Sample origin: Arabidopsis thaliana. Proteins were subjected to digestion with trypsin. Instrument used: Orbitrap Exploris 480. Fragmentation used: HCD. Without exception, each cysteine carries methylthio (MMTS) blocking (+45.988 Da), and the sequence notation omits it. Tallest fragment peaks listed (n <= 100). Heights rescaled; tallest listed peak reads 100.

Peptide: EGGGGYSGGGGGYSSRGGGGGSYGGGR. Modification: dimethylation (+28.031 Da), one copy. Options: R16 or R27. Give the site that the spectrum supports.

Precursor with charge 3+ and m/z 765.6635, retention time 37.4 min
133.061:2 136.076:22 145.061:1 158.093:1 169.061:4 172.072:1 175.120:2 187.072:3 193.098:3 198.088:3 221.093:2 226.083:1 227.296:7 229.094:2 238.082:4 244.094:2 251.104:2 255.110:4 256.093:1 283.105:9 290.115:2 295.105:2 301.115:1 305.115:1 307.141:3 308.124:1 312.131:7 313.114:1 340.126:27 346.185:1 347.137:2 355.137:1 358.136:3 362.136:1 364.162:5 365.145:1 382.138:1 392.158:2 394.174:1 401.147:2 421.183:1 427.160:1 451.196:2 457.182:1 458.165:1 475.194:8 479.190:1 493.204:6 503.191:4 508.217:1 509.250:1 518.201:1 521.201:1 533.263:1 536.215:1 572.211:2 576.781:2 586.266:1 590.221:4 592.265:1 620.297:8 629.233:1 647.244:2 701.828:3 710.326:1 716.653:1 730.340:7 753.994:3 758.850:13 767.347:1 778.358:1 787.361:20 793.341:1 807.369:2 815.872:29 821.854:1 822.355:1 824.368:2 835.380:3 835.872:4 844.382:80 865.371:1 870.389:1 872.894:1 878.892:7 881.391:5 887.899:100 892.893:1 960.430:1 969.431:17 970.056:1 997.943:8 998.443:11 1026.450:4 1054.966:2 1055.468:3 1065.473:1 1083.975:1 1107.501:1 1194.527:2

R16 is the modified position, so the peptide reads EGGGGYSGGGGGYSSR(+28.03)GGGGGSYGGGR. Localization to R16 is in line with y1 at 175.120, y10 at 824.368 and y11 at 881.391; localization to R27 is not.

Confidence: 90%
Ions assigned: 887.899 = y21++; 844.382 = y20++; 815.872 = y19++; 340.126 = b5-H2O; 136.076 = Imm-Y; 787.361 = y18++; 969.431 = y22++; 758.850 = y17++; 998.443 = y23++ 13C; 283.105 = b4-H2O; 620.297 = y14++; 997.943 = y23++; 878.892 = y21-H2O++; 730.340 = y16++; 493.204 = a6; 881.391 = y11; 590.221 = b7-H2O; 503.191 = b6-H2O; 835.872 = y20-NH3++; 1026.450 = y24++; 169.061 = b2-H2O; 835.380 = y20-H2O++; 1055.468 = y25++ 13C; 701.828 = y15++; 193.098 = internal GY-CO; 358.136 = b5; 187.072 = b2; 221.093 = internal GY; 175.120 = y1; 1054.966 = y25++; 251.104 = internal YS; 576.781 = y13++; 244.094 = b3; 824.368 = y10; 290.115 = internal GYS-H2O; 647.244 = b8-H2O; 229.094 = internal GGGG; 767.347 = y9; 822.355 = b20++ 13C; 346.185 = y4; 172.072 = internal GGG; 821.854 = b20++; 308.124 = internal GYS; 960.430 = y22-H2O++; 533.263 = y12++; 793.341 = b19++; 710.326 = y8; 226.083 = b3-H2O; 365.145 = internal GGYS; 778.358 = y18-H2O++; 301.115 = b4; 158.093 = y1-NH3; 509.250 = y5; 145.061 = internal SG; 521.201 = b6